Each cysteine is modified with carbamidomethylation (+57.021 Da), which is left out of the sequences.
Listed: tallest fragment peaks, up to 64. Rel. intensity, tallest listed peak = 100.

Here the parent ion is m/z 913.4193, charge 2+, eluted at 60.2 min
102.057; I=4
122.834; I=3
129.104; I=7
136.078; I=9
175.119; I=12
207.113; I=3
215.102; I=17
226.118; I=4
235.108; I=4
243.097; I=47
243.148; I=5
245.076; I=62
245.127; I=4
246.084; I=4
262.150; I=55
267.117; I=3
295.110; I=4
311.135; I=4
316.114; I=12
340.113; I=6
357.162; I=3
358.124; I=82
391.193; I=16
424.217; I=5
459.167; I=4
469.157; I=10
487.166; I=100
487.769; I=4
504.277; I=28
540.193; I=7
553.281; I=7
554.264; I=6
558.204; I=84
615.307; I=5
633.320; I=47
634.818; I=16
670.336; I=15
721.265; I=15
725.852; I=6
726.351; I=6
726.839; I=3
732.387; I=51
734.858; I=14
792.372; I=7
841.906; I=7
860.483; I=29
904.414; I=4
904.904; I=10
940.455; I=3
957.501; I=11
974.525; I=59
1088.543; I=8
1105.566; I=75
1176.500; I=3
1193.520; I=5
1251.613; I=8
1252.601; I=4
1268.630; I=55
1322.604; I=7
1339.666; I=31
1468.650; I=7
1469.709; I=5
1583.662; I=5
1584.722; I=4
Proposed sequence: (+27.99)-DVDEAYMNKVELESR
How sure: fairly confident
Formula: C76H120N20O30S | Bonds covered: 14 of 14 | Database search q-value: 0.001 | From protein: Keratin, type II cytoskeletal 8 (KRT8, P05787) | Position in protein: 199-213 | Protein's organism: Homo sapiens
What each peak is: immonium Y 136.078, y1 175.119, internal AY-CO 207.113, a2 215.102, internal AY 235.108, b2 243.097, internal DE 245.076, y2-NH3 245.127, y2 262.150, internal YM-CO 267.117, internal YM 295.110, internal DEA 316.114, b3-H2O 340.113, b3 358.124, y3 391.193, b4-H2O 469.157, b4 487.166, y8^2 487.769, y4 504.277, b5-H2O 540.193, y9^2 553.281, b5 558.204, y5-H2O 615.307, y5 633.320, y10^2 634.818, y11^2 670.336, b6 721.265, y12-H2O^2 725.852, y12-NH3^2 726.351, y6 732.387, y12^2 734.858, y13^2 792.372, y14^2 841.906, y7 860.483, p-H2O^2 904.414, p-NH3^2 904.904, y8-NH3 957.501, y8 974.525, y9-NH3 1088.543, y9 1105.566, b10 1193.520, y10-NH3 1251.613, y10 1268.630, y11 1339.666

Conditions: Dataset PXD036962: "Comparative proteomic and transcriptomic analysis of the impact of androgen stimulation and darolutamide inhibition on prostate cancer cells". Source organism: Homo sapiens. The sample: strain: VCaP; material: prostate cancer cell line. The sample was digested using trypsin. The instrument in this experiment was Q Exactive Plus; ions were fragmented by HCD.